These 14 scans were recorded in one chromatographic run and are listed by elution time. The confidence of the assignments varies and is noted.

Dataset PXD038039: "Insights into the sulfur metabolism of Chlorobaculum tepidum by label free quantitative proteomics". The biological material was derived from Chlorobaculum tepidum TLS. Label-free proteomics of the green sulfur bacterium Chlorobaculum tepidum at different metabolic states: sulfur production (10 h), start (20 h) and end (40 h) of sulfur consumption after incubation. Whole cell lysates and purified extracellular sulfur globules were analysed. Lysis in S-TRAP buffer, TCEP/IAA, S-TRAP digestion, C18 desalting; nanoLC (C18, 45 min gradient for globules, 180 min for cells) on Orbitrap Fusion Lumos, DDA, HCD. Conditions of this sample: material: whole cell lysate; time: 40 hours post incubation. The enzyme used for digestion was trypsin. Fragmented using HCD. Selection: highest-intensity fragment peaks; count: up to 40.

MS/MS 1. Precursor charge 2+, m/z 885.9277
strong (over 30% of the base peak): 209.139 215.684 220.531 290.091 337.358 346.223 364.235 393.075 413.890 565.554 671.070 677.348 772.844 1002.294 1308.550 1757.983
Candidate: LIHVDGSENETNESVK
Assignment confidence: fairly high
PTMs: none | Formula: C73H119N21O30 | Monoisotopic mass: 1769.8432 Da | Mass error: -1.3 ppm | Backbone bonds with an ion: 4 of 15 | From protein: Tetraacyldisaccharide 4'-kinase (lpxK, Q8KBV6) | Measured neutral mass: 1769.841 Da
Marked peaks: y6 (677.348) | y12 (1308.550) | y14^2+ (772.844) | b3 (364.235) | b3-H2O (346.223)

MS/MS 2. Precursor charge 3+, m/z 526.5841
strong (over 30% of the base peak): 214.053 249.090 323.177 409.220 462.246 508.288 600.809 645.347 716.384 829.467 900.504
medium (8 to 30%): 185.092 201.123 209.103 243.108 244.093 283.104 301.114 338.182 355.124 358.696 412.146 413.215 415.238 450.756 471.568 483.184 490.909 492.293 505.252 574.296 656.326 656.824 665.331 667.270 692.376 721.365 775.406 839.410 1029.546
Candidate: TM[Oxidation]EGNEALAHVAYR
Assignment confidence: high
PTMs: oxidation on M2 | Formula: C66H104N20O23S | Monoisotopic mass: 1576.7304 Da | Mass error: +0.1 ppm | Backbone bonds with an ion: 10 of 13 | From protein: Pyruvate flavodoxin/ferrodoxin oxidoreductase (nifJ, Q8KC02) | Measured neutral mass: 1576.730 Da
Marked peaks: y2 (338.182) | y3 (409.220) | y4 (508.288) | y5 (645.347) | y5^2+ (323.177) | y6 (716.384) | y6^2+ (358.696) | y7 (829.467) | y7^2+ (415.238) | y8 (900.504) | y8^2+ (450.756) | y9 (1029.546) | y11^2+ (600.809) | y12^2+ (665.331) | b2 (249.090) | y12-H2O^2+ (656.326) | y12-NH3^2+ (656.824) | b2-CH4SO (185.092) | precursor-CH4SO^3+ (505.252) | AH internal (209.103) | NE internal (244.093) | EGN-H2O internal (283.104) | EGN internal (301.114)

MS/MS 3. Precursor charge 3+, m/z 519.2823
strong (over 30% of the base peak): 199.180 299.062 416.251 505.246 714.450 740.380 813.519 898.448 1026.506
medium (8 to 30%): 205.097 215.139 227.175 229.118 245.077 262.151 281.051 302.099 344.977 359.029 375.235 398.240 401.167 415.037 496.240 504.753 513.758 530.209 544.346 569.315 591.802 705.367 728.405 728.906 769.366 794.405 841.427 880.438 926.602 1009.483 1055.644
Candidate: ILFGVQGTGNGHISR
Assignment confidence: high
PTMs: none | Formula: C68H110N22O20 | Monoisotopic mass: 1554.8267 Da | Mass error: -1.0 ppm | Backbone bonds with an ion: 9 of 14 | From protein: Glycosyltransferase (CT0344, Q8KFI2) | Measured neutral mass: 1554.825 Da
Marked peaks: y2 (262.151) | y3 (375.235) | y5 (569.315) | y7 (740.380) | y8 (841.427) | y9 (898.448) | y10 (1026.506) | y10^2+ (513.758) | y12^2+ (591.802) | b2 (227.175) | y9-H2O (880.438) | y10-NH3 (1009.483) | y10-H2O^2+ (504.753) | y10-NH3^2+ (505.246) | a2 (199.180) | FG internal (205.097)

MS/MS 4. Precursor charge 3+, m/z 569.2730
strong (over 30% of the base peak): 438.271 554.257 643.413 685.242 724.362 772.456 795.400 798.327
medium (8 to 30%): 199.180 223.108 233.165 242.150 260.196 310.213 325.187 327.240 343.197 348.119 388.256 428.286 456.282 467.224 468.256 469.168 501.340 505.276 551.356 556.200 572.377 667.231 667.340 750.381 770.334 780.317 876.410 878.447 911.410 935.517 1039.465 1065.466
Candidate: ESHDSELLAGISYER
Assignment confidence: high
PTMs: none | Formula: C72H112N20O28 | Monoisotopic mass: 1704.7955 Da | Mass error: +1.0 ppm | Backbone bonds with an ion: 9 of 14 | From protein: Alcohol dehydrogenase, zinc-containing (CT1275, Q8KCY2) | Measured neutral mass: 1704.797 Da
Marked peaks: y3 (467.224) | y4 (554.257) | y5 (667.340) | y6 (724.362) | y7 (795.400) | b4 (469.168) | b5 (556.200) | b6 (685.242) | b7 (798.327) | b8 (911.410) | b10 (1039.465) | b6-H2O (667.231) | b7-H2O (780.317) | a7 (770.334) | LAG internal (242.150)
Further peaks fit a co-eluting peptide: DSYEAALGALK/2 at m/z 569.29, with y2 (260.196) | y4 (388.256) | y5 (501.340) | y6 (572.377) | y7 (643.413) | y8 (772.456) | y9 (935.517)

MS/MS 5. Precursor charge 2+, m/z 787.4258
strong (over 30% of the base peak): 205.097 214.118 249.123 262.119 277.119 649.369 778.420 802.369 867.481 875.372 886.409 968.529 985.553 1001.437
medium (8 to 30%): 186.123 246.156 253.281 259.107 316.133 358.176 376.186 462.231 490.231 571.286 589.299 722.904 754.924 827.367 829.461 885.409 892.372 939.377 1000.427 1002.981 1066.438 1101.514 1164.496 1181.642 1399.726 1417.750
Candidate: EFVNVTGALSAPGRR
Assignment confidence: fairly high
PTMs: none | Formula: C68H112N22O21 | Monoisotopic mass: 1572.8372 Da | Mass error: -0.1 ppm | Backbone bonds with an ion: 6 of 14 | From protein: DUF1207 domain-containing protein (CT1801, Q8KBI6) | Measured neutral mass: 1572.837 Da
Marked peaks: y10 (985.553) | y13^2+ (649.369) | y14^2+ (722.904) | b2 (277.119) | b3 (376.186) | b4 (490.231) | b5 (589.299) | b14 (1399.726) | y9-NH3 (867.481) | y10-NH3 (968.529) | y12-NH3 (1181.642) | b2-H2O (259.107) | b3-H2O (358.176) | b5-H2O (571.286) | a2 (249.123) | a4 (462.231) | precursor-H2O^2+ (778.420) | VN-CO internal (186.123) | VN internal (214.118)

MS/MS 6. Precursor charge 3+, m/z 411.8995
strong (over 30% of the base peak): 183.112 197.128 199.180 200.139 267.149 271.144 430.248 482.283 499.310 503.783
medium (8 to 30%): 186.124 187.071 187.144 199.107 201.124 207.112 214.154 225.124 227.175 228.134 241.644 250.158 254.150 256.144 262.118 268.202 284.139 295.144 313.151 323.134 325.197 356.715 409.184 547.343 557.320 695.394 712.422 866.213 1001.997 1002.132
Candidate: NLFFNVPARR
Assignment confidence: fairly high
PTMs: none | Formula: C57H88N18O13 | Monoisotopic mass: 1232.6778 Da | Mass error: -0.9 ppm | Backbone bonds with an ion: 4 of 9 | From protein: DNA mismatch repair protein MutL (mutL, Q8KAX3) | Measured neutral mass: 1232.677 Da
Marked peaks: y4 (499.310) | y4^2+ (250.158) | y6 (712.422) | y6^2+ (356.715) | y7^2+ (430.248) | y8^2+ (503.783) | b2 (228.134) | y4-NH3 (482.283) | y4-NH3^2+ (241.644) | y6-NH3 (695.394) | a2 (200.139) | VP internal (197.128) | FN internal (262.118) | FF-CO internal (267.149) | FF internal (295.144) | PAR internal (325.197) | FFN internal (409.184)

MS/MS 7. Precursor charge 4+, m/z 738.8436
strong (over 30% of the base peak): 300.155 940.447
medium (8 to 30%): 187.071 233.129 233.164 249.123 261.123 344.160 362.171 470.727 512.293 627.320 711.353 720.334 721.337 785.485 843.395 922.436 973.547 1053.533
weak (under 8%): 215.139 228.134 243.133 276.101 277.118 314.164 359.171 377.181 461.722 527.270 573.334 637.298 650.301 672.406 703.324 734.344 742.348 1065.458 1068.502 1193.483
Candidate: LGELFEETDRTWM[Oxidation]AGM[Oxidation]LPTDDHLSR
Assignment confidence: fairly high
PTMs: oxidation on M13 and oxidation on M16 | Formula: C126H194N34O44S2 | Monoisotopic mass: 2951.3430 Da | Mass error: +0.8 ppm | Backbone bonds with an ion: 7 of 24 | From protein: Probable phosphoketolase (CT1524, Q8KCA0) | Measured neutral mass: 2951.345 Da
Marked peaks: y4 (512.293) | y5 (627.320) | y5^2+ (314.164) | y6 (742.348) | y7 (843.395) | y8 (940.447) | y8^2+ (470.727) | y9 (1053.533) | y9^2+ (527.270) | b3 (300.155) | y8-H2O (922.436) | y8-H2O^2+ (461.722) | precursor-H2O^4+ (734.344) | GE internal (187.071) | EL-CO internal (215.139) | EL internal (243.133) | FE-CO internal (249.123) | M[Oxidation]AG internal (276.101) | FE internal (277.118)

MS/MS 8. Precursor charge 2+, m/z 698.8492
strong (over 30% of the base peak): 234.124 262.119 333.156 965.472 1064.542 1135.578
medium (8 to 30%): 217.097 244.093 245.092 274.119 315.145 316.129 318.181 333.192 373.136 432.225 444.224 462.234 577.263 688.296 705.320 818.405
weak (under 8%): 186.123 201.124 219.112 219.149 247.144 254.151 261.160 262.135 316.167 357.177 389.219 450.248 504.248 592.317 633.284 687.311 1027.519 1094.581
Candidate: NFAVFLQDEWK
Assignment confidence: high
PTMs: none | Formula: C67H93N15O18 | Monoisotopic mass: 1395.6823 Da | Mass error: +1.1 ppm | Backbone bonds with an ion: 8 of 10 | From protein: Ferric siderophore receptor, putative, TonB receptor family (CT1953, Q8KB41) | Measured neutral mass: 1395.684 Da
Marked peaks: y2 (333.192) | y3 (462.234) | y4 (577.263) | y5 (705.320) | y6 (818.405) | y7 (965.472) | y8 (1064.542) | y9 (1135.578) | b2 (262.119) | b3 (333.156) | b4 (432.225) | y2-NH3 (316.167) | y3-H2O (444.224) | y5-H2O (687.311) | y5-NH3 (688.296) | b2-NH3 (245.092) | b3-H2O (315.145) | b3-NH3 (316.129) | a2 (234.124) | FA internal (219.112) | VF-CO internal (219.149) | QD internal (244.093) | VF internal (247.144) | FL internal (261.160) | FAV internal (318.181) | LQD internal (357.177) | QDE internal (373.136) | FLQ internal (389.219) | FLQD internal (504.248)

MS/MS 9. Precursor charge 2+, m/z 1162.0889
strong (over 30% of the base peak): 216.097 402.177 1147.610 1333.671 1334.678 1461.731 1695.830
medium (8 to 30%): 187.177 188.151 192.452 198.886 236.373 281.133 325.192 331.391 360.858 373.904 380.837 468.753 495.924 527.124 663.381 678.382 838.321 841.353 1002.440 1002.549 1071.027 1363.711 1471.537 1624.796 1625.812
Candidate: TNWLIAYQGEPGAYSEIAALR
Assignment confidence: fairly high
PTMs: none | Formula: C106H159N27O32 | Monoisotopic mass: 2322.1644 Da | Mass error: -0.5 ppm | Backbone bonds with an ion: 7 of 20 | From protein: Prephenate dehydratase (pheA, Q8KBW6) | Measured neutral mass: 2322.163 Da
Marked peaks: y11 (1147.610) | y13 (1333.671) | y14 (1461.731) | y15 (1624.796) | y16 (1695.830) | b2 (216.097) | b3 (402.177) | y13 M+1 (1334.678) | y15 M+1 (1625.812)

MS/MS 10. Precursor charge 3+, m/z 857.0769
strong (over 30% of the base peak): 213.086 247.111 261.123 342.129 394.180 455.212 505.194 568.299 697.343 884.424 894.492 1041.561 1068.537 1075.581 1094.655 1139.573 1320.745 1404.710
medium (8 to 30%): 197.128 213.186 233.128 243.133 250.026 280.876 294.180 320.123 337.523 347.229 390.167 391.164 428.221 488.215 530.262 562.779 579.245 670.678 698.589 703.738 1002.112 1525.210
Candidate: YPDELLEM[Oxidation]ASPEHFGTEFLSLK
Assignment confidence: fairly high
PTMs: oxidation on M8 | Formula: C117H173N25O38S | Monoisotopic mass: 2568.2094 Da | Mass error: -0.2 ppm | Backbone bonds with an ion: 6 of 21 | From protein: Gamma-glutamyl phosphate reductase (proA, Q8KCE9) | Measured neutral mass: 2568.209 Da
Marked peaks: y3 (347.229) | y8 (894.492) | y9 (1041.561) | y12 (1404.710) | b2 (261.123) | b4 (505.194) | a2 (233.128) | PDE internal (342.129) | LEM[Oxidation] internal (390.167) | PDEL internal (455.212) | PDELL internal (568.299) | PDELLE internal (697.343)

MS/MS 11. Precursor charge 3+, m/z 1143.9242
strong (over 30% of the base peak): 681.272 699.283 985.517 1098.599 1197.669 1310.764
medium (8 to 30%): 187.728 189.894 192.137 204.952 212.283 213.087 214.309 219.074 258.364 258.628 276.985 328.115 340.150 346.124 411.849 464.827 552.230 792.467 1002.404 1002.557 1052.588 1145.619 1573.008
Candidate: [Gln->pyro-Glu]-QLDETEVQTLADKVGVDASHLVLGQNGILNNR
Assignment confidence: fairly high
PTMs: cyclisation to pyroglutamate on the N-terminus | Formula: C146H241N43O52 | Monoisotopic mass: 3428.7536 Da | Mass error: -0.8 ppm | Backbone bonds with an ion: 8 of 31 | From protein: Bifunctional enzyme LpxC/FabZ (lpxC/fabZ, Q8KBX0) | Measured neutral mass: 3428.751 Da
Marked peaks: y9 (985.517) | y10 (1098.599) | y11 (1197.669) | y12 (1310.764) | y20^2+ (1052.588) | y22^2+ (1145.619) | b3 (340.150) | b6 (699.283) | b5-H2O (552.230) | b6-H2O (681.272) | DET-H2O internal (328.115) | DET internal (346.124)

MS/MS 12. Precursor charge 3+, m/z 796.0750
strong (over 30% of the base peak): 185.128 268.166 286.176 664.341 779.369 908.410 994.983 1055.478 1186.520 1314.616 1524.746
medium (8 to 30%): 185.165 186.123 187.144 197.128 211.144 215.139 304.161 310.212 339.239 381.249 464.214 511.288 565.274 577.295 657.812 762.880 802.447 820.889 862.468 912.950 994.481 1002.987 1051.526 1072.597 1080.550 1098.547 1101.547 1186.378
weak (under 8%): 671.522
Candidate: ALTLYGKDPLKMFEDVFNER
Assignment confidence: high
PTMs: none | Formula: C109H168N26O32S | Monoisotopic mass: 2385.2039 Da | Mass error: -0.3 ppm | Backbone bonds with an ion: 13 of 19 | From protein: Heat shock protein, Hsp20 family (CT1970, Q8KB28) | Measured neutral mass: 2385.203 Da
Marked peaks: y2 (304.161) | y4 (565.274) | y5 (664.341) | y6 (779.369) | y7 (908.410) | y8 (1055.478) | y9 (1186.520) | y10 (1314.616) | y10^2+ (657.812) | y12 (1524.746) | y12^2+ (762.880) | y15^2+ (912.950) | y16^2+ (994.481) | y18^2+ (1101.547) | b2 (185.128) | b3 (286.176) | b8 (862.468) | b10 (1072.597) | b3-H2O (268.166) | b4-H2O (381.249) | GK internal (186.123) | LT-CO internal (187.144) | LT-H2O internal (197.128) | PL internal (211.144) | LT internal (215.139) | PLK internal (339.239) | YGKD internal (464.214) | y16^2+ M+1 (994.983)

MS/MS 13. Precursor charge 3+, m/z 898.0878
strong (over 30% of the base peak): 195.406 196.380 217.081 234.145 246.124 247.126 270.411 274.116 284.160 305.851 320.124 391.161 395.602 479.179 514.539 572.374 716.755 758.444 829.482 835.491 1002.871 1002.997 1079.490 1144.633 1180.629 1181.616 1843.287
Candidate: FGDAISEFDANPTM[Oxidation]PFFEVLDVSK
Assignment confidence: low
Measured neutral mass: 2691.242 Da
Marked peaks: y2 (234.145) | y10 (1180.629) | b3 (320.124) | b4 (391.161)

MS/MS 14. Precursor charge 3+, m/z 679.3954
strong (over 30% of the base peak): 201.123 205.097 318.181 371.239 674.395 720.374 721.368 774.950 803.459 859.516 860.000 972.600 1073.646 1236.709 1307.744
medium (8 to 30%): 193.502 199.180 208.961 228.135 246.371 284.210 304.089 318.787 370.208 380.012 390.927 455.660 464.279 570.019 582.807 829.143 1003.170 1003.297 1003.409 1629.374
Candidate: GFILGGALAYTLGKGFVPVR
Assignment confidence: high
PTMs: none | Formula: C98H154N24O23 | Monoisotopic mass: 2035.1619 Da | Mass error: +1.2 ppm | Backbone bonds with an ion: 11 of 19 | From protein: Adenine phosphoribosyltransferase (apt, Q8KFM9) | Measured neutral mass: 2035.164 Da
Marked peaks: y3 (371.239) | y6 (674.395) | y8 (859.516) | y9 (972.600) | y10 (1073.646) | y11 (1236.709) | y12 (1307.744) | y15^2+ (774.950) | y16^2+ (803.459) | y17^2+ (860.000) | b2 (205.097) | b3 (318.181) | LGG internal (228.135)